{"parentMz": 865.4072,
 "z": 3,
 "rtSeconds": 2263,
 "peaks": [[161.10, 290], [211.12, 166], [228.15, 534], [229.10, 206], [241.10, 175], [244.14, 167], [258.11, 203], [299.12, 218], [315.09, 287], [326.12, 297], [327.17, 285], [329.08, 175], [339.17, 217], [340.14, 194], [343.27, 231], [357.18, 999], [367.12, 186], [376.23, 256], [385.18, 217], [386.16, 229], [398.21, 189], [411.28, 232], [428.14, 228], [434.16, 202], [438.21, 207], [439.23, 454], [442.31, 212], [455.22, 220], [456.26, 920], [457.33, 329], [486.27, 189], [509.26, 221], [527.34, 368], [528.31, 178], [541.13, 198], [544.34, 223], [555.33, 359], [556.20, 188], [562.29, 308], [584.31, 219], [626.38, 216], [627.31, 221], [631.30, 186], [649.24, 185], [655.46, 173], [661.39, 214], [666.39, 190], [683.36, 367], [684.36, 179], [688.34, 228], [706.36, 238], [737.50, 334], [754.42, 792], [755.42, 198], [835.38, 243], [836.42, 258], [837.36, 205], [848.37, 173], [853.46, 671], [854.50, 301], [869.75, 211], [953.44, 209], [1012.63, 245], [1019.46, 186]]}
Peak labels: {"161.10": "y2", "211.12": "b2-NH3", "228.15": "b2", "339.17": "b3-H2O", "357.18": "b3", "434.16": "y5", "438.21": "b4-H2O", "439.23": "b4-NH3", "456.26": "b4", "457.33": "b4 isotope", "527.34": "a5", "555.33": "b5", "562.29": "y6", "661.39": "y7", "666.39": "b6-NH3", "683.36": "b6", "684.36": "b6 isotope", "706.36": "b14-H2O++", "754.42": "b7", "755.42": "b7 isotope", "836.42": "b8-NH3", "853.46": "b8 or b16++", "1019.46": "y10-NH3"}
ID: LNEVVQAVSSEGTDEFVEVQEGSAA
Match probability: 90%
Modifications: none
Chemical formula: C109H172N28O45
Intensity explained: 49%
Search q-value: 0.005
Stretches of unproven order: L1-N2, V8-E18, E21-S23

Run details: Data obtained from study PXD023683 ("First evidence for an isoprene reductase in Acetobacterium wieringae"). Sample details: organism: enrichment culture (Acetobacterium wieringae and Comamonas sp.); material: cells; medium: H2/bicarbonate minimal medium; treatment: no isoprene; time: 10 days. Digestion protease: trypsin. MS2 spectra: HCD, acquired on Orbitrap Fusion Lumos. Fragment tolerance: 0.5 m/z.